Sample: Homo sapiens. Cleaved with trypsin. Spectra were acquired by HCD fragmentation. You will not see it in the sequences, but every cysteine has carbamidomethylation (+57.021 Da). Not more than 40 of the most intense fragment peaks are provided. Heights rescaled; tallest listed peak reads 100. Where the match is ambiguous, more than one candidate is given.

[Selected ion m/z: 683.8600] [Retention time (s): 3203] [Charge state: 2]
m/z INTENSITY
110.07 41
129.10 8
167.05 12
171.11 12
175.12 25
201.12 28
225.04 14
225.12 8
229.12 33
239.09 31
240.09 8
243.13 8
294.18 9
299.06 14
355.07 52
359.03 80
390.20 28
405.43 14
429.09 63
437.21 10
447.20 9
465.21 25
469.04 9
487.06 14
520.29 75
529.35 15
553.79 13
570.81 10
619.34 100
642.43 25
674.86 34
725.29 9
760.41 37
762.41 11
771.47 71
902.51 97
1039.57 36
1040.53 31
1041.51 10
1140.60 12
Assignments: 175.12 -> y1, 529.35 -> y5, 642.43 -> y6, 771.47 -> y7, 902.51 -> y8, 1039.57 -> y9, 520.29 -> y9²⁺, 570.81 -> y10²⁺, 619.34 -> y11²⁺, 465.21 -> b4, 725.29 -> b6, 447.20 -> b4-H2O, 437.21 -> a4, 674.86 -> precursor-H2O²⁺, 171.11 -> int(GL), 225.12 -> int(EI-H2O), 243.13 -> int(EI), 110.07 -> H immonium
Candidates:
#1 (ac)-SPTHMEIAGLLR: confident
Modified residues: acetylation on the N-terminus
Precursor mass error: -1.5 ppm
Matched intensity: 53%
Cleavages seen: 8 of 11
Source protein: KN motif and ankyrin repeat domain-containing protein 4 (KANK4, Q5T7N3)
Protein positions: 973-984
Protein's organism: Homo sapiens